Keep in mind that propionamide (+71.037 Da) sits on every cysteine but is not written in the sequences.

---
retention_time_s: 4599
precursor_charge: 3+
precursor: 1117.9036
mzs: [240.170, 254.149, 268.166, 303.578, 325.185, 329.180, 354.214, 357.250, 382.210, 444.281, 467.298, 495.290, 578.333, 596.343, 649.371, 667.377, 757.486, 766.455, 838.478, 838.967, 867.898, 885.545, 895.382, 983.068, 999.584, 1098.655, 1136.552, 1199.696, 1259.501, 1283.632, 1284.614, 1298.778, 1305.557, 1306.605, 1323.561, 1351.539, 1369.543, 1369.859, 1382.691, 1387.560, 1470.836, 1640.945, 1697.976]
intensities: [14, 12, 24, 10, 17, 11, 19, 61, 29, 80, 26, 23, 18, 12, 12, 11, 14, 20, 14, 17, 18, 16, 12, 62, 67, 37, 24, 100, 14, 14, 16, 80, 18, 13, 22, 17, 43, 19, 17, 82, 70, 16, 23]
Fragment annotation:
m/z 357.25: y3 +PLK
m/z 444.28: y4 +S
m/z 757.49: y7 +SLL
m/z 885.55: y8 +Q
m/z 999.58: y9 +N
m/z 1098.66: y10 +V
m/z 1199.70: y11 +T
m/z 1298.78: y12 +V
m/z 1470.84: y14 +TA
m/z 1640.95: y16 +GI
m/z 1697.98: y17 +G
m/z 983.07: y20++ +PGL
m/z 895.38: b10
m/z 1259.50: b14
m/z 1387.56: b16 +GA
m/z 1323.56: b16-CH4SO
m/z 1369.54: b16-H2O
m/z 268.17: PGL internal
m/z 325.19: PGLG internal
m/z 329.18: QSL internal
m/z 382.21: PGLGG internal
m/z 495.29: PGLGGI internal
Best candidate: GGLGTGM[Oxidation]SM[Oxidation]AGSYGGAPGLGGITAVTVNQSLLSPLK
ID confidence: 0.90
Modified residues: oxidation on M7 and oxidation on M9
Chemical formula: C143H239N39O49S2
Calculated mass: 3350.6850 Da
Error: +1.2 ppm
Intensity explained: 73%
Cleavages seen: 14 of 35
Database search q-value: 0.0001
Precursor neutral mass: 3350.689 Da

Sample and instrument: The sample under study is from Bos taurus. Sample details: strain: German Holstein; material: kidney cortex and medulla; medium: total mixed ration, 15% crude protein. Cleavage enzyme: trypsin. The data come from Q Exactive HF.